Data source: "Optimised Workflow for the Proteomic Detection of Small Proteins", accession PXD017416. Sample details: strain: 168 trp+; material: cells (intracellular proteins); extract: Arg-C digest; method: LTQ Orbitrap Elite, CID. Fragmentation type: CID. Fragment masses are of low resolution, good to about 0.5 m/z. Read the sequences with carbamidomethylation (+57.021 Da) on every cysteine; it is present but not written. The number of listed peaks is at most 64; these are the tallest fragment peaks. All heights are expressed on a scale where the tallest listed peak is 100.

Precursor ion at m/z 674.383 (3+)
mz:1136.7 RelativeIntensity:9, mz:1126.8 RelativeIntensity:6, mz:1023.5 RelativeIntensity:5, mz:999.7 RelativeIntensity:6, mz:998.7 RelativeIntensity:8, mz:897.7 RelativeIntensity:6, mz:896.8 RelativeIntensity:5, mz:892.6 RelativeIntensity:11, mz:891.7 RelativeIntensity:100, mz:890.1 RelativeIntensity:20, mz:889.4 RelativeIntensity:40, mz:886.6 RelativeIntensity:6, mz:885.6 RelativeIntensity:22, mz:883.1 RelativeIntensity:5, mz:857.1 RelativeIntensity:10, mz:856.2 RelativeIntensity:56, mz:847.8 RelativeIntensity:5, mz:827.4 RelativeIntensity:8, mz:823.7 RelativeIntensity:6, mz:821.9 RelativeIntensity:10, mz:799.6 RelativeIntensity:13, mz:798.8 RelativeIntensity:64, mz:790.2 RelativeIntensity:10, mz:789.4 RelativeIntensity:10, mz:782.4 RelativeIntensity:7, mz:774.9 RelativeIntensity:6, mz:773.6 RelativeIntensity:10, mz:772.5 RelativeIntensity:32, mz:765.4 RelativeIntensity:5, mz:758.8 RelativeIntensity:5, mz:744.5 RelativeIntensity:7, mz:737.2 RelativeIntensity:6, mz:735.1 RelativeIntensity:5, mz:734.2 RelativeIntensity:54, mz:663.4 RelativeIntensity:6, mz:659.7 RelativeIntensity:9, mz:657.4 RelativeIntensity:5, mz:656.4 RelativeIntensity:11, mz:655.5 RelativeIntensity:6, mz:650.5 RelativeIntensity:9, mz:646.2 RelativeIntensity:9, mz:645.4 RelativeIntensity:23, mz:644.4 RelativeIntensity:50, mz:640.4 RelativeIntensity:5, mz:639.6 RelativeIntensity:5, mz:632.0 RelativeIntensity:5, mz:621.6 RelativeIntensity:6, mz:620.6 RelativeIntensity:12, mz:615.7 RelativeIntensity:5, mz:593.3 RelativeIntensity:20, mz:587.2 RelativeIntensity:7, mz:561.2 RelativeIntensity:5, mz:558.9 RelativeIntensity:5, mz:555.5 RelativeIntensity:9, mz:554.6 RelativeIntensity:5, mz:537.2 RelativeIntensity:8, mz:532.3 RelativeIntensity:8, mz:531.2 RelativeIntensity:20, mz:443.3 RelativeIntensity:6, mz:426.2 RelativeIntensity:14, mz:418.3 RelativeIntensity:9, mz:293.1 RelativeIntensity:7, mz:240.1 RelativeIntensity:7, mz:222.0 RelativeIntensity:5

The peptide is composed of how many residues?
Residues: 17.

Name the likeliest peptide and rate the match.
(-17.03)-QKADELNLQILKLINER
Confidence in the match: high, 99%

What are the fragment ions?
{"b2": 240.1, "b3-H2O": 293.1, "y3": 418.3, "b4": 426.2, "y7++": 443.3, "y4": 531.2, "y4 M+1": 532.3, "b5-H2O": 537.2, "y10++": 620.6, "y5": 644.4, "y5 M+1": 645.4, "y12++": 734.2, "b7-NH3": 765.4, "y6": 772.5, "y6 M+1": 773.6, "b7": 782.4, "y13++": 798.8, "y14++": 856.2, "y7": 885.6, "y7 M+1": 886.6, "y15++": 891.7, "y8": 998.7, "y8 M+1": 999.7, "b9": 1023.5, "y9": 1126.8, "b10": 1136.7}